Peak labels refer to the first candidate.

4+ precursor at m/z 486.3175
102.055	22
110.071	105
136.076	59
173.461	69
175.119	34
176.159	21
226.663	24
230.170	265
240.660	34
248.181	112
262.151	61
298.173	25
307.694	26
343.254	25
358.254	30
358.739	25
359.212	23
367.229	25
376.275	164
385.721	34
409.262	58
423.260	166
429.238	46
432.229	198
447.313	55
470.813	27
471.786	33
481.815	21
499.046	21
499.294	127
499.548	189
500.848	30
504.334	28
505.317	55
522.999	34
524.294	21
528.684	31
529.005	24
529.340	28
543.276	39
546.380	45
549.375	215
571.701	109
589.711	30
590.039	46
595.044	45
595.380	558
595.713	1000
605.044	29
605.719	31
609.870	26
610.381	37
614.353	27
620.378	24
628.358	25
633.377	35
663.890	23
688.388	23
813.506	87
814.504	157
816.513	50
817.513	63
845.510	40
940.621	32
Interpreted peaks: 376.275: y1; 447.313: y2; 546.380: y3; 500.848: y5^2; 549.375: y6^2; 528.684: y8^3; 359.212: b1; 358.739: b2^2; 845.510: b3; 423.260: b3^2; 471.786: b4^2; 522.999: b8^3; 817.513: a3; 481.815: prec-H2O^4; 102.055: Imm-E; 230.170: whole tag
Proposed peptide: [+229.1629]-EK[+229.1629]EPPK[+229.1629]VAK[+229.1629]
Certainty: near certain, 99%
Runners-up: nothing close
Modified residues: a TMT 6/10/11-plex tag on the N-terminus, a TMT 6/10/11-plex tag on K2, a TMT 6/10/11-plex tag on K6 and a TMT 6/10/11-plex tag on K9 | Theoretical neutral mass: 1941.2434 Da

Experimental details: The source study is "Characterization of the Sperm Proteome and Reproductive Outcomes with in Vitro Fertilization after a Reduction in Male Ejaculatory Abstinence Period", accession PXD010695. Taxon: Homo sapiens. Recorded for this sample: material: sperm from semen; clinical group: normal. The proteins underwent trypsin digestion. Fragmentation was carried out by HCD, with Orbitrap Fusion as the instrument.